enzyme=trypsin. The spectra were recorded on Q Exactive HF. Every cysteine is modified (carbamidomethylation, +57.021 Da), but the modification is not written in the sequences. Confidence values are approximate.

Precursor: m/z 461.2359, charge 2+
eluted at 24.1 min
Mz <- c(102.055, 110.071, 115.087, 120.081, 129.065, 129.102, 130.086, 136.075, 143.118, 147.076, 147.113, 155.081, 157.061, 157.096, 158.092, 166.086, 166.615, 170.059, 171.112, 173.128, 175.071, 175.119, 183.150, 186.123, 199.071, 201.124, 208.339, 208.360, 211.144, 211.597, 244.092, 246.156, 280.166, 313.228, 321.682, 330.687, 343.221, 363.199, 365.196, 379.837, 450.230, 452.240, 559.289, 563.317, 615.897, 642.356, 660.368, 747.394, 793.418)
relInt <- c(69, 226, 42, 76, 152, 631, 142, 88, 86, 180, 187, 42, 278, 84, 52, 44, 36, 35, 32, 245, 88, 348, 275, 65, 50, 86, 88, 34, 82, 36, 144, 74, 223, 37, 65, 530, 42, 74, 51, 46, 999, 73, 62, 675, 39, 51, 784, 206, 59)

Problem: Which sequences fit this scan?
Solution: SSSPLSSTR, probability 0.99

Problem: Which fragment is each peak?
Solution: y1 (175.119), y3 (363.199), y4 (450.230), y5 (563.317), y6 (660.368), y6(2+) (330.687), y7 (747.394), b2 (175.071), y1-NH3 (158.092), y6-H2O (642.356), y6-H2O(2+) (321.682), y7-H2O(2+) (365.196), b2-H2O (157.061), b3-H2O (244.092), a2 (147.076), internal LS-CO (173.128), internal PL-CO (183.150), internal LS (201.124), internal PL (211.144)

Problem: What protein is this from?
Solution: Endonuclease domain-containing 1 protein (ENDOD1, O94919), residues 301 to 309.

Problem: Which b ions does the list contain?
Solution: b2.

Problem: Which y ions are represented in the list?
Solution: y1, y3, y4, y5, y6 and y7.